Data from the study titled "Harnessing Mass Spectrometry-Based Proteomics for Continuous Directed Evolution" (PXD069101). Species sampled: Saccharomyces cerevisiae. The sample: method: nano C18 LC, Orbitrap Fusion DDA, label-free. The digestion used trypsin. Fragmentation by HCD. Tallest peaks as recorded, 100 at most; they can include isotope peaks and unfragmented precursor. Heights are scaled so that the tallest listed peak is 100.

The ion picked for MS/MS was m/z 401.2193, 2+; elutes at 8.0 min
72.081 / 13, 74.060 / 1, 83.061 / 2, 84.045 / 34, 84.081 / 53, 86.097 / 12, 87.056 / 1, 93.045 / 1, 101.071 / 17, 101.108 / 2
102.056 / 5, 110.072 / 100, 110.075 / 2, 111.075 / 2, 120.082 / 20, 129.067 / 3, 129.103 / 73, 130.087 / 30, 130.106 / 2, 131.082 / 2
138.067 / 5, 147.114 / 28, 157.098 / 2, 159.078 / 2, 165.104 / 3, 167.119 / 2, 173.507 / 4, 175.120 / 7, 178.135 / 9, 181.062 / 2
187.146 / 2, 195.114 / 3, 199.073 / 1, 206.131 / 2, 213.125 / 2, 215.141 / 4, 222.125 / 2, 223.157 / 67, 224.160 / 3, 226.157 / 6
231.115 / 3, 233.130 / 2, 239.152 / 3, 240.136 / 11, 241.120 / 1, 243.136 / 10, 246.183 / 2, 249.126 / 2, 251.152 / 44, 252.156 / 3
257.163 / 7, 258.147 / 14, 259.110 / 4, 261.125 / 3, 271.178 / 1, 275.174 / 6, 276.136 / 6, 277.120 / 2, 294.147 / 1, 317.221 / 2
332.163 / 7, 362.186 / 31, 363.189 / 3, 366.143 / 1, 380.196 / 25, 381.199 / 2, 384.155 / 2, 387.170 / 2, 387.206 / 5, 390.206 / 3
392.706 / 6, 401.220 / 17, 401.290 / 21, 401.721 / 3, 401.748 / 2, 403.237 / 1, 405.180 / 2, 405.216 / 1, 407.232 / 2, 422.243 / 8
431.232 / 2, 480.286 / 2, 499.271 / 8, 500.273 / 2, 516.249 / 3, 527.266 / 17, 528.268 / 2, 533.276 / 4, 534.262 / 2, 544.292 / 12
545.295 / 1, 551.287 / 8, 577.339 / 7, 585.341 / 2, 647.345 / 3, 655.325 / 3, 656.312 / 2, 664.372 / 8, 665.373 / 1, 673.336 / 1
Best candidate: HFEIGAK
Probability correct: 0.60
Observed mass: 800.424 Da
Marked peaks: 147.114 is y1; 275.174 is y3; 664.372 is y6; 527.266 is b4; 655.325 is b6; 129.103 is y1-H2O; 130.087 is y1-NH3; 257.163 is y3-H2O; 258.147 is y3-NH3; 647.345 is y6-NH3; 499.271 is a4; 392.706 is precursor-NH3++; 401.220 is precursor++; 390.206 is internal-FEI; 84.045 is Imm-E-H2O; 84.081 is Imm-K-NH3; 86.097 is Imm-L/I; 101.108 is Imm-K; 102.056 is Imm-E; 110.072 is Imm-H; 120.082 is Imm-F; 111.075 is Imm-H 13C; 130.106 is y1-H2O 13C; 401.721 is precursor++ 13C; 500.273 is a4 13C; 528.268 is b4 13C; 665.373 is y6 13C